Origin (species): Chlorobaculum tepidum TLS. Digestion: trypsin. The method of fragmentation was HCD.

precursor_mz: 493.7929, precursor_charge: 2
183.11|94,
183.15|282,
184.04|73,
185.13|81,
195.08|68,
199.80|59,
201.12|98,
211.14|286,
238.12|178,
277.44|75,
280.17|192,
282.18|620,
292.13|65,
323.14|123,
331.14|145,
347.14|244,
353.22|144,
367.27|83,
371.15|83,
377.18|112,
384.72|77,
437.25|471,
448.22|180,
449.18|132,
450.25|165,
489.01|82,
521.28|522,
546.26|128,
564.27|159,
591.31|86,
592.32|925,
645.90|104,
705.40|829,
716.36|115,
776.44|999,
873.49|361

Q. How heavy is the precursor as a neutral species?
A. Computed: 985.571 Da. Method: (m/z − 1.00728) × 2.

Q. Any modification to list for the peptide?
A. None to report.

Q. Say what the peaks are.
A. 183.15: a2, 185.13: internal AL, 211.14: b2, 282.18: b3, 353.22: internal PALA, 437.25: y9(2+), 450.25: y4, 521.28: y5, 592.32: y6, 705.40: y7, 776.44: y8, 873.49: y9

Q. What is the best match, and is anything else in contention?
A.
* LPALAAAFGR [0.99]

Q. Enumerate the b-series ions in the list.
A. b2 and b3.

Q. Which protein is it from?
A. Alcohol dehydrogenase, iron-containing (CT0951, Q8KDU3), residues 14 to 23.

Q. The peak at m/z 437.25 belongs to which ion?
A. The m/z 437.25 peak is y9(2+), meaning the last 9 residues (PALAAAFGR), charge 2+.